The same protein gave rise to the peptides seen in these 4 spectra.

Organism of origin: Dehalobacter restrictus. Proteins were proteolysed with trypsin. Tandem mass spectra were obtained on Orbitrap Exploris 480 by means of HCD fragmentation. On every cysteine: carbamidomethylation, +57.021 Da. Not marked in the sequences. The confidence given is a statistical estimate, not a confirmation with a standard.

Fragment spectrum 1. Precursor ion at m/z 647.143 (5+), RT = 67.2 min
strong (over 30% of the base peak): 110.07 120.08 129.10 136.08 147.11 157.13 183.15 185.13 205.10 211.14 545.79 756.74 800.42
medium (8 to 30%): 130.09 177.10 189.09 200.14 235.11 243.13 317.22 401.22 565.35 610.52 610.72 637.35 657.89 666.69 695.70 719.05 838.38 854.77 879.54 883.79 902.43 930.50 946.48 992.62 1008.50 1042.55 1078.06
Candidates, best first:
  LAPLSTSYMIASHSSEELGQHLALHQLGLK | secure, 99%
Peak labels: [(110.07, "imm. H"), (129.10, "y1-H2O"), (130.09, "y1-NH3"), (136.08, "imm. Y"), (147.11, "y1"), (157.13, "a2"), (183.15, "internal PL-CO"), (185.13, "b2"), (189.09, "internal ST"), (211.14, "internal PL"), (243.13, "internal EL"), (317.22, "y3"), (565.35, "y10++"), (657.89, "y12++"), (719.05, "y20+++"), (756.74, "y21+++"), (800.42, "y22+++"), (854.77, "y23+++"), (879.54, "y8"), (883.79, "y24+++"), (930.50, "y17++"), (946.48, "y26+++"), (992.62, "y9"), (1042.55, "y19++"), (1078.06, "y20++")]

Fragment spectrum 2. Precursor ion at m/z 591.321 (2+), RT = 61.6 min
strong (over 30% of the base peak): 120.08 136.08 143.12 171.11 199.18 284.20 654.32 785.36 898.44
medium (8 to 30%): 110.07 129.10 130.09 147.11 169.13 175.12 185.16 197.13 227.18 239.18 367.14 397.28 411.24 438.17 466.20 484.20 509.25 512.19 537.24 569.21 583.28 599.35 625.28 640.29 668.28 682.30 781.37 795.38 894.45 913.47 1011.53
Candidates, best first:
  AVLLMAGDHGVV | secure, 99%
Peak labels: [(110.07, "imm. H"), (143.12, "a2"), (171.11, "b2"), (199.18, "internal LL-CO"), (227.18, "internal LL"), (284.20, "b3"), (367.14, "internal GDHG"), (397.28, "b4"), (411.24, "y4"), (583.28, "y6"), (654.32, "y7"), (785.36, "y8"), (898.44, "y9"), (1011.53, "y10")]

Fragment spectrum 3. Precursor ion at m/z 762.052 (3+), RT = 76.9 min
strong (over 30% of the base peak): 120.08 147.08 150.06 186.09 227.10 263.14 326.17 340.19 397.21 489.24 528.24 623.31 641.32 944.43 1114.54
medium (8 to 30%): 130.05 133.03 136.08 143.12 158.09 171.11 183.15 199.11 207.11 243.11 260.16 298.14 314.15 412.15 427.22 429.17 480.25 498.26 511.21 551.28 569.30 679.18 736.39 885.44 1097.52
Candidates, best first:
  NAGADVISTDIGIATPLDAPELM | secure, 99%
Peak labels: [(143.12, "internal IG-CO"), (150.06, "y1"), (158.09, "a2"), (171.11, "internal IG"), (186.09, "b2"), (199.11, "internal TP"), (227.10, "internal PE"), (243.11, "b3"), (263.14, "y2"), (298.14, "internal APE"), (314.15, "b4"), (326.17, "internal PLD"), (340.19, "internal PEL"), (397.21, "internal PLDA"), (412.15, "b5-NH3"), (427.22, "internal TPLD"), (429.17, "b5"), (489.24, "y4"), (511.21, "b6-NH3"), (528.24, "b6"), (623.31, "internal PLDAPE"), (641.32, "b7"), (885.44, "y8"), (944.43, "b10"), (1097.52, "b12-NH3"), (1114.54, "b12")]

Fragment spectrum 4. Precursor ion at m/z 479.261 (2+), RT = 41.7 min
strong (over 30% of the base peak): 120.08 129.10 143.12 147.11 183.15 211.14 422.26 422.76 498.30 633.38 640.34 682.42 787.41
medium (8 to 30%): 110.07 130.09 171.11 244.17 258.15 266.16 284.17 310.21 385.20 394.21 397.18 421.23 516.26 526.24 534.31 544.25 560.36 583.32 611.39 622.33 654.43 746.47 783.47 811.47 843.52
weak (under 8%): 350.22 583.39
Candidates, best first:
  GIFGTTHPK | secure, 99%
Peak labels: [(110.07, "imm. H"), (120.08, "imm. F"), (129.10, "y1-H2O"), (130.09, "y1-NH3"), (143.12, "a2"), (147.11, "y1"), (171.11, "b2"), (244.17, "y2"), (385.20, "y7-H2O++"), (394.21, "y7++"), (397.18, "internal GTTH"), (583.32, "y5"), (622.33, "y6-H2O"), (640.34, "y6"), (787.41, "y7")]

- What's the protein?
  Nicotinate-nucleotide--dimethylbenzimidazole phosphoribosyltransferase (cobT, A0A857DIK5).

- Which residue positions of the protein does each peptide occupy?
  GIFGTTHPK (69-77), AVLLMAGDHGVV (82-93), NAGADVISTDIGIATPLDAPELM (125-147), LAPLSTSYMIASHSSEELGQHLALHQLGLK (298-327).

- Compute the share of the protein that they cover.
  Coverage = 74/372 residues = 20%.